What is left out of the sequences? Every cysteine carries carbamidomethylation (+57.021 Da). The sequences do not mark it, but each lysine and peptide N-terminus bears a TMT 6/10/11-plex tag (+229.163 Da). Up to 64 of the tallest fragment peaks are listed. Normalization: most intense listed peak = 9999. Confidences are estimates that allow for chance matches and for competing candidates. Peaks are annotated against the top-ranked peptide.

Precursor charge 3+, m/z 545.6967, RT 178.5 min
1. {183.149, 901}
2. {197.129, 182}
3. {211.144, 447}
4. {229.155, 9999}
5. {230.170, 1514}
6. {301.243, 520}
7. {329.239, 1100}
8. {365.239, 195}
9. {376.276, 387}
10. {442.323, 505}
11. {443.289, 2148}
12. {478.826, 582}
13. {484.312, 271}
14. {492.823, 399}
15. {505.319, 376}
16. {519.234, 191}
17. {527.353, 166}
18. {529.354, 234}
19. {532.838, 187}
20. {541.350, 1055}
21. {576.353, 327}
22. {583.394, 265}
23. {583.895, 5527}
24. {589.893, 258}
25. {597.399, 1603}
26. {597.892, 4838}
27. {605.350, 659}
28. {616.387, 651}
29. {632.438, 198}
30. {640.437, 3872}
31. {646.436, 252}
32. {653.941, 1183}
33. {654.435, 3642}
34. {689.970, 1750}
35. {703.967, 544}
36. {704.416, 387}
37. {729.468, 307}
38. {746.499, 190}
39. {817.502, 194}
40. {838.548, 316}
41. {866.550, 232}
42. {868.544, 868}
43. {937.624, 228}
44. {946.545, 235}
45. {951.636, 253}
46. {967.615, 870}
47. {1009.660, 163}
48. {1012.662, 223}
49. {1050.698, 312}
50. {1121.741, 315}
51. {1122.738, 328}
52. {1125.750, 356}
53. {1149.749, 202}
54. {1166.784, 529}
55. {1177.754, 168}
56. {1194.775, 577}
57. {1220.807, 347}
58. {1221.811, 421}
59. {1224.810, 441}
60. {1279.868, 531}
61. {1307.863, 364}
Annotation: 229.155 y2, 597.892 b9^2, 654.435 b10^2, 443.289 b6^2, 230.170 whole tag, 329.239 b1, 541.350 b8^2, 967.615 b7-NH3, 868.544 b6-NH3, 616.387 b4, 1194.775 b9, 703.967 b11^2, 1279.868 a10, 1166.784 a9, 301.243 a1, 442.323 b2, 211.144 y2-H2O, 492.823 b7^2, 1307.863 b10, 729.468 b5, 484.312 b7-NH3^2, 529.354 b3, 532.838 b8-NH3^2, 197.129 int(VP), 1177.754 b9-NH3
Call: VLSSIRVPIIVPI
Match probability: 0.99
Modified residues: only the fixed ones
Calculated monoisotopic mass: 1634.0698 Da
Precursor error: -0.9 ppm
Share of listed intensity explained: 58%
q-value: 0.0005
Neutral mass: 1634.068 Da
Specificity: one end was not made by the enzyme

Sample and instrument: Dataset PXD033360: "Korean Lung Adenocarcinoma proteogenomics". organism=Homo sapiens. The sample: material: lung tissue; clinical group: never-smoker lung adenocarcinoma without EGFR or ALK alteration; extract: tryptic peptides, high-pH reversed-phase fraction, global proteome; fraction: 9. Cleaved with trypsin. Spectra were acquired by HCD fragmentation; the instrument was Q Exactive.